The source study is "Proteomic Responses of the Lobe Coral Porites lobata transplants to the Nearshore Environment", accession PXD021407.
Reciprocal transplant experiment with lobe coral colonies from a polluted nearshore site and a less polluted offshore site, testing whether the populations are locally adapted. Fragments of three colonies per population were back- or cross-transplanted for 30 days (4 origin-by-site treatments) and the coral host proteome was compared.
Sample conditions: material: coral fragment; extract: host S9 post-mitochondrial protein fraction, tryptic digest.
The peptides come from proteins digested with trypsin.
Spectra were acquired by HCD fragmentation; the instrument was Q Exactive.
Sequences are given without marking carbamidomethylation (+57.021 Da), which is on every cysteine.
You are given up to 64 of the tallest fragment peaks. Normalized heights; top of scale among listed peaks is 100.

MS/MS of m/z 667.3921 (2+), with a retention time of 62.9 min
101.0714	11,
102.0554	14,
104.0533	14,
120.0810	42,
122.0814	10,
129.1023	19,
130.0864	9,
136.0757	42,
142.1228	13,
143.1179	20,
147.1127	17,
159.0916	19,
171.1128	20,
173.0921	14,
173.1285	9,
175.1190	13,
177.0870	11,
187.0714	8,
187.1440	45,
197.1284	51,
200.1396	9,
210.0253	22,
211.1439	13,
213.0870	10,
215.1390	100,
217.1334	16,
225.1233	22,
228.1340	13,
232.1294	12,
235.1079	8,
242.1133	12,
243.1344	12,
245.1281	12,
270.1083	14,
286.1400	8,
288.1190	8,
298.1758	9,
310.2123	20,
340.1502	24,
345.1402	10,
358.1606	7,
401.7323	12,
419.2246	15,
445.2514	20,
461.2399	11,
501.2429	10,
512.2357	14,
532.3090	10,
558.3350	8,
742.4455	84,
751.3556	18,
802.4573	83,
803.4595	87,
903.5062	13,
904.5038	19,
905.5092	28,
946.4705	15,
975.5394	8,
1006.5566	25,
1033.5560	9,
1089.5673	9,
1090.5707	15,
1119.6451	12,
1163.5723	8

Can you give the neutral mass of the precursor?
Neutral mass: 1332.770 Da; formula: (m/z − 1.00728) × 2.

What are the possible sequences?
ITLTYPIINASK
How sure: 99%

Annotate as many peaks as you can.
b2 215.1390
y7 742.4455
b2-H2O 197.1284
a2 187.1440
Y immonium 136.0757
y8 905.5092
y9 1006.5566
b3-H2O 310.2123
y1-H2O 129.1023
y1 147.1127
y4 419.2246
int. IN 228.1340
int. PI 211.1439
y10 1119.6451
y5 532.3090
y1-NH3 130.0864
int. IN-CO 200.1396

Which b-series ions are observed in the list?
b2.

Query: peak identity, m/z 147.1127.
m/z 147.1127 = y1; the last residue (K), charge 1+.